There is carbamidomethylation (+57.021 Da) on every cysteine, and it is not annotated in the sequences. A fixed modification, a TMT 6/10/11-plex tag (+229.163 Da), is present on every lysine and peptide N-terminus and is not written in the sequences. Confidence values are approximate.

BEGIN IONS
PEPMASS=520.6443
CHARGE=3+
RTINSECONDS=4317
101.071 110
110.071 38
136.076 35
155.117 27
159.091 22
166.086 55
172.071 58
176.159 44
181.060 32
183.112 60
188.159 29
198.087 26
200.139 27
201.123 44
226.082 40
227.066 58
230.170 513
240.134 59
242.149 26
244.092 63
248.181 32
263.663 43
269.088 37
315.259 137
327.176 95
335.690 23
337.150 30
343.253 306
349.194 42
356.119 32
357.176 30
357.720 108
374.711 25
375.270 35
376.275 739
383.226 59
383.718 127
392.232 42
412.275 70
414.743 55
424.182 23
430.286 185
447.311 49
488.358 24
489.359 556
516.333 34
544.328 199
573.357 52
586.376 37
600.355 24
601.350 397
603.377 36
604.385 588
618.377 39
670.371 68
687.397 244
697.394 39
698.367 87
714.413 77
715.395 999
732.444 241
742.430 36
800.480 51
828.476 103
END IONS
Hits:
* ISNGNIQDLK (confidence 99%)
Calculated monoisotopic mass: 1558.9085 Da; Precursor error: +1.7 ppm; Explained intensity: 78%; Bond coverage: 9 of 9; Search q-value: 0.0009; Observed mass: 1558.911 Da
Labelled peaks: [(376.275, "y(1)"), (489.359, "y(2)"), (604.385, "y(3)"), (732.444, "y(4)"), (343.253, "b(1)"), (430.286, "b(2)"), (544.328, "b(3)"), (601.350, "b(4)"), (715.395, "b(5)"), (828.476, "b(6)"), (586.376, "y(3)-H2O"), (357.720, "y(4)-H2O^2"), (412.275, "b(2)-H2O"), (698.367, "b(5)-NH3"), (315.259, "a(1)"), (516.333, "a(3)"), (573.357, "a(4)"), (687.397, "a(5)"), (800.480, "a(6)"), (172.071, "NG internal"), (242.149, "IQ internal"), (244.092, "QD internal"), (357.176, "IQD internal"), (101.071, "immonium Q"), (230.170, "whole tag")]

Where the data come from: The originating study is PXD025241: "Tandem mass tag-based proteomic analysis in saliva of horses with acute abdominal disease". Organism(s): Equus caballus. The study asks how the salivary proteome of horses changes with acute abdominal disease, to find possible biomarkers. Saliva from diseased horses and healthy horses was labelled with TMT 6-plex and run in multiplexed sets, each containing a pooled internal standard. The proteins were cleaved with trypsin. Instrument of acquisition: Q Exactive Plus.